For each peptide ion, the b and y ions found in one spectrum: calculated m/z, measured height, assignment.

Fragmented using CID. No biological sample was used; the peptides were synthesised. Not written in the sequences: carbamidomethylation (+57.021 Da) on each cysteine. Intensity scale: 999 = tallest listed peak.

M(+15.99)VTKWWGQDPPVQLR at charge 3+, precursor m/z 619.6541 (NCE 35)
175.119 20 y1
247.111 90 b2
258.169 20 y4++
288.203 40 y2
306.695 60 y5++
331.670 20 b5++
348.159 50 b3
355.221 999 y6++
412.735 130 y7++
416.262 90 y3
424.710 40 b6++
453.221 70 b7++
476.254 70 b4
505.275 210 y9++
515.330 420 y4
517.250 260 b8++
574.763 749 b9++
598.315 729 y10++
612.383 470 y5
662.333 80 b5
671.816 30 b11++
691.354 50 y11++
709.436 989 y6
721.350 80 b12++
755.402 80 y12++
785.380 60 b13++
805.926 739 y13++
824.462 310 y7
841.922 80 b14++
848.412 170 b6
855.460 90 y14++
905.434 60 b7
952.521 20 y8
1009.543 40 y9
1033.492 100 b8
1148.519 300 b9

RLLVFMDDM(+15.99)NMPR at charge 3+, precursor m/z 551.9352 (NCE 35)
175.119 60 y1
270.192 10 b2
272.172 709 y2
315.210 30 b5++
332.649 30 y5++
380.731 90 b6++
383.277 40 b3
390.162 110 y6++
403.212 110 y3
438.244 100 b7++
447.676 100 y7++
482.345 230 b4
495.758 100 b8++
513.196 180 y8++
517.255 130 y4
569.275 110 b9++
586.730 150 y9++
626.297 200 b10++
629.413 320 b5
636.265 30 y10++
664.291 70 y5
691.817 999 b11++
692.807 350 y11++
740.343 50 b12++
749.349 10 y12++
760.454 150 b6
779.317 80 y6
875.481 50 b7
894.344 150 y7
990.508 30 b8
1025.385 20 y8

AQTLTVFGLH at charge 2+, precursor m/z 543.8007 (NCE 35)
156.077 29 y1
200.103 228 b2
269.161 14 y2
301.151 157 b3
326.182 171 y3
414.235 114 b4
444.253 14 y8++
473.251 385 y4
508.282 57 y9++
515.282 271 b5
572.319 243 y5
614.351 114 b6
673.367 542 y6
761.419 57 b7
786.451 342 y7
887.499 999 y8
931.525 29 b9

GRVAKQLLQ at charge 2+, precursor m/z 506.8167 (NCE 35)
147.076 85 y1
214.130 85 b2
256.669 34 b5++
260.160 237 y2
313.198 152 b3
315.203 34 y5++
320.698 68 b6++
350.721 34 y6++
373.245 68 y3
377.240 322 b7++
384.235 423 b4
400.255 34 y7++
433.782 847 b8++
478.306 152 y8++
501.303 17 y4
512.330 271 b5
629.398 68 y5
640.389 322 b6
700.435 34 y6
753.473 576 b7
799.504 85 y7
866.557 999 b8

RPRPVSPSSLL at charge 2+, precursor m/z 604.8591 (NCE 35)
245.186 130 y2
254.161 579 b2
303.695 60 b5++
332.218 20 y3
347.211 90 b6++
395.738 60 b7++
410.262 470 b3
419.250 40 y4
439.254 220 b8++
478.282 50 y9++
482.770 749 b9++
507.315 40 b4
516.303 609 y5
539.312 999 b10++
693.415 60 b6
790.468 50 b7
799.456 400 y8
955.557 529 y9
964.532 20 b9
1052.610 659 y10
1077.616 30 b10

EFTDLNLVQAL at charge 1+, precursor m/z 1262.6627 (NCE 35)
430.266 20 y4
493.193 30 b4
657.393 30 y6
720.320 80 b6
770.477 30 y7
833.404 170 b7
932.472 230 b8
986.552 90 y9
1060.531 250 b9
1131.568 999 b10

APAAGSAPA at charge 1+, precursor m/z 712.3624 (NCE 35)
240.134 20 b3
311.171 20 b4
368.193 30 b5
455.225 90 b6
473.235 50 y6
526.262 999 b7
544.273 20 y7
623.315 20 b8
641.325 20 y8

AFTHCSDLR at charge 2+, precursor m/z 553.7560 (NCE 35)
175.119 20 y1
219.113 20 b2
288.203 919 y2
320.160 30 b3
394.179 140 y6++
403.230 10 y3
444.703 340 y7++
457.219 50 b4
490.262 80 y4
518.237 50 y8++
617.250 60 b5
650.293 160 y5
787.352 100 y6
819.309 999 b7
888.399 100 y7
932.393 30 b8

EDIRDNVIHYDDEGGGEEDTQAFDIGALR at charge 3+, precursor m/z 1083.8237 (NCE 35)
359.240 41 y3
416.262 151 y4
514.262 27 b4
529.346 507 y5
546.296 151 y10++
628.307 68 b10++
629.289 96 b5
644.373 233 y6
685.820 205 b11++
743.332 287 b6
761.363 27 y14++
789.873 27 y15++
791.441 287 y7
807.855 110 b13++
818.384 41 y16++
836.366 68 b14++
842.400 260 b7
862.478 370 y8
864.877 55 b15++
882.905 68 y17++
893.387 96 b16++
940.419 110 y18++
955.484 766 b8
957.909 287 b17++
990.537 205 y9
997.932 96 y19++
1022.430 192 b18++
1091.584 383 y10
1092.543 274 b9
1130.467 123 b20++
1147.993 999 y21++
1194.497 192 b21++
1204.536 287 y22++
1206.611 315 y11
1230.015 192 b22++
1254.070 41 y23++
1255.607 96 b10
1303.549 233 b23++
1311.091 205 y24++
1335.654 205 y12
1361.063 616 b24++
1368.605 110 y25++
1370.634 110 b11
1417.605 178 b25++
1446.116 41 b26++
1446.655 41 y26++
1464.697 82 y13
1481.634 68 b27++
1485.661 123 b12
1521.718 123 y14
1538.176 96 b28++
1560.711 14 y28++
1578.740 82 y15
1614.703 27 b13
1635.761 192 y16
1671.724 14 b14
1764.803 137 y17
1879.830 137 y18
1914.810 14 b17
1994.857 123 y19

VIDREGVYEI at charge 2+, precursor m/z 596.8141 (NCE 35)
213.160 40 b2
261.145 70 y2
328.187 20 b3
385.214 20 b7++
424.208 240 y3
466.745 80 b8++
484.288 70 b4
523.276 50 y4
531.267 999 b9++
547.280 30 y9++
580.298 20 y5
613.330 50 b5
670.352 40 b6
709.340 20 y6
769.420 549 b7
865.441 20 y7
932.484 360 b8
980.468 200 y8
1061.526 210 b9

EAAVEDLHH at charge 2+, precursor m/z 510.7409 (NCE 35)
156.077 50 y1
201.087 60 b2
272.124 120 b3
293.136 50 y2
325.648 340 y5++
371.193 80 b4
375.182 150 y6++
406.220 130 y3
410.701 380 y7++
433.206 20 b8++
446.220 90 y8++
500.235 20 b5
521.247 290 y4
615.262 20 b6
650.289 999 y5
728.346 20 b7
749.358 240 y6
820.395 170 y7
865.405 60 b8

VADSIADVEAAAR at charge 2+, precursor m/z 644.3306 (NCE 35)
246.156 40 y2
286.140 50 b3
317.193 60 y3
373.172 50 b4
388.230 110 y4
458.248 110 y9++
486.256 170 b5
501.764 20 y10++
517.273 210 y5
557.293 100 b6
559.278 180 y11++
594.796 50 y12++
616.341 280 y6
672.320 40 b7
731.368 719 y7
771.388 80 b8
802.405 999 y8
900.431 50 b9
915.489 110 y9
971.468 40 b10
1002.521 50 y10
1042.505 60 b11
1113.542 30 b12
1117.548 80 y11